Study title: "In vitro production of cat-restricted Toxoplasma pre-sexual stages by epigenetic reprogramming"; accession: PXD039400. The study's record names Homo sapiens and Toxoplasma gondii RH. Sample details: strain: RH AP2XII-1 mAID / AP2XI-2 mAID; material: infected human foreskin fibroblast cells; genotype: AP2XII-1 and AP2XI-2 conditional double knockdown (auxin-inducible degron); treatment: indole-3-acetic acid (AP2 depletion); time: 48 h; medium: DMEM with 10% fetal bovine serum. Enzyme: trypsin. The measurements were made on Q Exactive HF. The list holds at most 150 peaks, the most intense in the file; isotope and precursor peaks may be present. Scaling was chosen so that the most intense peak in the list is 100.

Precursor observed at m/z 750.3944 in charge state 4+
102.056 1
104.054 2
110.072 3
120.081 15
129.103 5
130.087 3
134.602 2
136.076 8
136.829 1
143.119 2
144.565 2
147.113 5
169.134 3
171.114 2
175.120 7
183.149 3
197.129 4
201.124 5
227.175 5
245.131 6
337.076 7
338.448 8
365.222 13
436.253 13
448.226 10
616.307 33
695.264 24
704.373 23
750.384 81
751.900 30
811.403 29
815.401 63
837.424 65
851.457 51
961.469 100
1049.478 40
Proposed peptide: MPVNHFEIYLSPHLQDLINTTVAFAK [0.60]
Matched peaks:
* 961.469 = b16++
* 851.457 = y8
* 704.373 = PHLQDL internal
* 120.081 = imm F
* 436.253 = y4
* 365.222 = y3
* 136.076 = imm Y
* 147.113 = y1
* 201.124 = y2-NH3
* 129.103 = y1-H2O
* 110.072 = imm H
* 130.087 = y1-NH3
* 104.054 = imm M
* 102.056 = imm E